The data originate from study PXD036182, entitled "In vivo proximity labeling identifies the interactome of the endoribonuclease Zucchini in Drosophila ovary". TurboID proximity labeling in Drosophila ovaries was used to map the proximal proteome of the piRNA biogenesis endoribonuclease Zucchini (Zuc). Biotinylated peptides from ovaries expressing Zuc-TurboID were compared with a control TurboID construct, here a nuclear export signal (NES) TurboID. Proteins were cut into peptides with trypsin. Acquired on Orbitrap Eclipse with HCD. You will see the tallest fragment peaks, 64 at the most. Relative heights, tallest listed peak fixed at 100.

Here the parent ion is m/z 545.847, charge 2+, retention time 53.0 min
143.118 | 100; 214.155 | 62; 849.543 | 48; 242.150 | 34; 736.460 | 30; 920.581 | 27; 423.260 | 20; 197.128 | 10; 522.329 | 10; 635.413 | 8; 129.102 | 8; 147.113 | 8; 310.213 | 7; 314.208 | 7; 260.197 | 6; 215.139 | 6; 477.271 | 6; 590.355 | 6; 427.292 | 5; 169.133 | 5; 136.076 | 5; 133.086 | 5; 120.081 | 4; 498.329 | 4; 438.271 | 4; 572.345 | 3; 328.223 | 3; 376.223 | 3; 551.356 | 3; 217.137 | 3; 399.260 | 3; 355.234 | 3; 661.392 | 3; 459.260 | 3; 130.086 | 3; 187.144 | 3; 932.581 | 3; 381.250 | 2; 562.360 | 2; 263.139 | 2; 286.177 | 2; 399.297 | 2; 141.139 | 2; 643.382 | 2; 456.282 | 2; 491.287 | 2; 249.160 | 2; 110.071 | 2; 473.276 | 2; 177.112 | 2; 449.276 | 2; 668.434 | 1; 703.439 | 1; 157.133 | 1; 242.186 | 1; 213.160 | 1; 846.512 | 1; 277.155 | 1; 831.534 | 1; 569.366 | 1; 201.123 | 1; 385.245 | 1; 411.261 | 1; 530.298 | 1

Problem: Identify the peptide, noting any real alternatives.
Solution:
- [Carbamidomethyl]-LAITLVYLK, probability 85%

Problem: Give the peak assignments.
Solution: [(143.118, "a1+"), (214.155, "a2+"), (849.543, "y7+"), (242.150, "b2+"), (736.460, "y6+"), (920.581, "y8+"), (423.260, "y3+"), (197.128, "IT-H2O internal"), (522.329, "y4+"), (635.413, "y5+"), (129.102, "y1-H2O+"), (147.113, "y1+"), (310.213, "ITL-H2O internal"), (314.208, "TLV internal"), (260.197, "y2+"), (215.139, "IT internal"), (477.271, "TLVY internal"), (427.292, "ITLV internal"), (136.076, "Imm-Y"), (438.271, "b4-H2O+"), (328.223, "ITL internal"), (376.223, "LVY internal"), (551.356, "b5-H2O+"), (399.260, "AITL internal"), (355.234, "b3+"), (130.086, "y1-NH3+"), (187.144, "IT-CO internal"), (263.139, "VY internal"), (286.177, "AIT internal"), (456.282, "b4+"), (249.160, "YL-CO internal"), (668.434, "b6+"), (242.186, "y2-H2O+"), (213.160, "LV internal"), (277.155, "YL internal"), (831.534, "y7-H2O+"), (569.366, "b5+")]

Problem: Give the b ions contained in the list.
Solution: b2, b3, b4, b5 and b6.

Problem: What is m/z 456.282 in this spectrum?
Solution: Ion: b4+. m/z: 456.282. Corresponds to the first 4 residues (LAIT), charge 1+.

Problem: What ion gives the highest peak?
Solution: m/z 143.118 = a1+; the first residue (L), charge 1+, minus CO.

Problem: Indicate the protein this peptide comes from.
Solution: Clathrin heavy chain (Chc, P29742), residues 1228 to 1236.